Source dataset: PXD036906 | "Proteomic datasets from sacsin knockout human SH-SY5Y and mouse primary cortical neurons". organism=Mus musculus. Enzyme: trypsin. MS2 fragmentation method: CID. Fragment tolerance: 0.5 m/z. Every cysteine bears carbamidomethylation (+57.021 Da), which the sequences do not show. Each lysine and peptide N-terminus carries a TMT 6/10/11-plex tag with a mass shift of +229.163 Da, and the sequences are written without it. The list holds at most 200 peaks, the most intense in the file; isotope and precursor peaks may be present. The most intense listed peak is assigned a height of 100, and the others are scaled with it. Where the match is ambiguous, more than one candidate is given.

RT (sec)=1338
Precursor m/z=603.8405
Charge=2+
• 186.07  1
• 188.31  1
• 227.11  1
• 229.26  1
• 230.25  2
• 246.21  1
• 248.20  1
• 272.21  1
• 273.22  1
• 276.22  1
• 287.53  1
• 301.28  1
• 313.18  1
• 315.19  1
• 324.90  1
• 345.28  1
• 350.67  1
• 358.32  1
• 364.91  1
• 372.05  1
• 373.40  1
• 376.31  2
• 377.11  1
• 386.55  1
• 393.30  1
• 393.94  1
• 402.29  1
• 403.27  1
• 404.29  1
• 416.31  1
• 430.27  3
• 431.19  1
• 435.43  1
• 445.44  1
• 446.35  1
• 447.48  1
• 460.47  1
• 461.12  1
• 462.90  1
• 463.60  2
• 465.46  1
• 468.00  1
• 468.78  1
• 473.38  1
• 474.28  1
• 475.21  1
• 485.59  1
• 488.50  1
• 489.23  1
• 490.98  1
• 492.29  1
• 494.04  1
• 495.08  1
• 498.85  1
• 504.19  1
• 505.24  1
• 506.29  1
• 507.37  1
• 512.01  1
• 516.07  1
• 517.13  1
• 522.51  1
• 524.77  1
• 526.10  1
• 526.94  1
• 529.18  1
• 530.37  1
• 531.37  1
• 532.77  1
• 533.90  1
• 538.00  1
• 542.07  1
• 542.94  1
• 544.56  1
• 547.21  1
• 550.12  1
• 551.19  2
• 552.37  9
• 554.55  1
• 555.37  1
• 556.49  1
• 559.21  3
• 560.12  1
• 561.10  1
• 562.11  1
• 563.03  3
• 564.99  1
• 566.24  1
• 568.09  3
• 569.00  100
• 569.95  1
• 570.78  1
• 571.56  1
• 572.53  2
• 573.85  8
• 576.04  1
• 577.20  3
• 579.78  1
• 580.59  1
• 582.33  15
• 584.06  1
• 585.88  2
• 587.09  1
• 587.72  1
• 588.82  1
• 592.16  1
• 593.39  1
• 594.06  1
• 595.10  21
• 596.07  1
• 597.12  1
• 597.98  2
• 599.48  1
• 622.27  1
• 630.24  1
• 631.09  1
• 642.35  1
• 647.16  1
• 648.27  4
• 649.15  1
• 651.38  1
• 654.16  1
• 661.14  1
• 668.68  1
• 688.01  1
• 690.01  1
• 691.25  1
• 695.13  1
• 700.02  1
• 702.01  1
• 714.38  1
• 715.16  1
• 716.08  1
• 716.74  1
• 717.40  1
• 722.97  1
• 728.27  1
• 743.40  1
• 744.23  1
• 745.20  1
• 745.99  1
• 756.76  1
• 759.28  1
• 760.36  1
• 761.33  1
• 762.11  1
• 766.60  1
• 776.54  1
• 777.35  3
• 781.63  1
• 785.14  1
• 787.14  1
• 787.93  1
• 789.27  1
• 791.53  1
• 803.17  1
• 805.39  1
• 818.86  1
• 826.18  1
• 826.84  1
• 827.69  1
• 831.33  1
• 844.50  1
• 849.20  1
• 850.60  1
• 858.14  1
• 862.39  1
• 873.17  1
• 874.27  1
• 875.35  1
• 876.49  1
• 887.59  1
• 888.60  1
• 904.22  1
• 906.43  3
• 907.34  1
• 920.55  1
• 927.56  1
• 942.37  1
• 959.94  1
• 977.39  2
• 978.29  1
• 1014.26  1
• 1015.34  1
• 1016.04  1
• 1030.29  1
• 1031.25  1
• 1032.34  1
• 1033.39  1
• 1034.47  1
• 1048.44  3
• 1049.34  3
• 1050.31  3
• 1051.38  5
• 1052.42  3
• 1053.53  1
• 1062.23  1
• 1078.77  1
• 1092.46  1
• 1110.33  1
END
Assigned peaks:
y3: 577.20
y4: 648.27
y5: 777.35
y6: 906.43
b2: 430.27
b3: 559.21
p-H2O^2+: 595.10
b2 iso1: 431.19
b3 iso1: 560.12
y4 iso1: 649.15
y6 iso1: 907.34
Sequence: AEEANSK (0.99)
Mods: only the fixed ones; Elemental formula: C45[13C]8H89N11[15N]2O18; Calculated mass: 1205.6658 Da; Matched intensity: 16%; Bond coverage: 4 of 6; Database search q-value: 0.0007; Observed mass: 1205.666 Da; Residues whose order the peaks leave open: N5-K7